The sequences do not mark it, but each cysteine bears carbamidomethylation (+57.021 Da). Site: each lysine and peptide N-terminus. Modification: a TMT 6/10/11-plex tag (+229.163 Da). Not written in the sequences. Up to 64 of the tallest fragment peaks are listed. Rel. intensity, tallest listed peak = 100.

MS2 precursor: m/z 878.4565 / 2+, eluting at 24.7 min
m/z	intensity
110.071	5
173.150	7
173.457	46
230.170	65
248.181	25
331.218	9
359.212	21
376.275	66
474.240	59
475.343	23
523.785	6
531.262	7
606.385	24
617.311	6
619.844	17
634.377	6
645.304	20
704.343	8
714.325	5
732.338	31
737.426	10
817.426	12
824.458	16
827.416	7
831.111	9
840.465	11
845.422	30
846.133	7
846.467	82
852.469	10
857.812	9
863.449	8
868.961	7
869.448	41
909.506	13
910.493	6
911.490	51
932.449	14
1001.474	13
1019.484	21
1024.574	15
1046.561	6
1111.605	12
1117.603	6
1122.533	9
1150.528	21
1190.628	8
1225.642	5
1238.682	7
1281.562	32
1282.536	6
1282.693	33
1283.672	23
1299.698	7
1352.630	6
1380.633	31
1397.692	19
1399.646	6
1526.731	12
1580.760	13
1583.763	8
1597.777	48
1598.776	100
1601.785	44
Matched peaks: 376.275 is y1 | 475.343 is y2 | 606.385 is y3 | 737.426 is y4 | 824.458 is y5 | 911.490 is y6 | 1024.574 is y7 | 1111.605 is y8 | 1225.642 is y9 | 1397.692 is y11 | 359.212 is b1 | 474.240 is b2 | 531.262 is b3 | 645.304 is b4 | 732.338 is b5 | 845.422 is b6 | 932.449 is b7 | 1019.484 is b8 | 1150.528 is b9 | 1281.562 is b10 | 1380.633 is b11 | 714.325 is b5-H2O | 827.416 is b6-H2O | 1001.474 is b8-H2O | 331.218 is a1 | 617.311 is a4 | 704.343 is a5 | 817.426 is a6 | 1122.533 is a9 | 1352.630 is a11 | 869.448 is p-H2O++ | 230.170 is intact tag
Top hit: EDGNSISSMMVK
Match confidence: 0.99
PTMs: only the fixed ones; Elemental formula: C67[13C]8H128N16[15N]2O25S2; Monoisotopic mass: 1754.8949 Da; Precursor mass error: +2.0 ppm; Share of listed intensity explained: 54%; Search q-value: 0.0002; Species: Homo sapiens; Observed mass: 1754.898 Da; Order not shown by the fragments: none

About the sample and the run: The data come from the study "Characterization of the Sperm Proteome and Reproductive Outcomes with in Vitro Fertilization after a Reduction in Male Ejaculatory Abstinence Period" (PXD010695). Source organism: Homo sapiens. Sample details: material: sperm from semen; clinical group: normal. Peptides were generated by digestion with trypsin. Instrument: Orbitrap Fusion, HCD.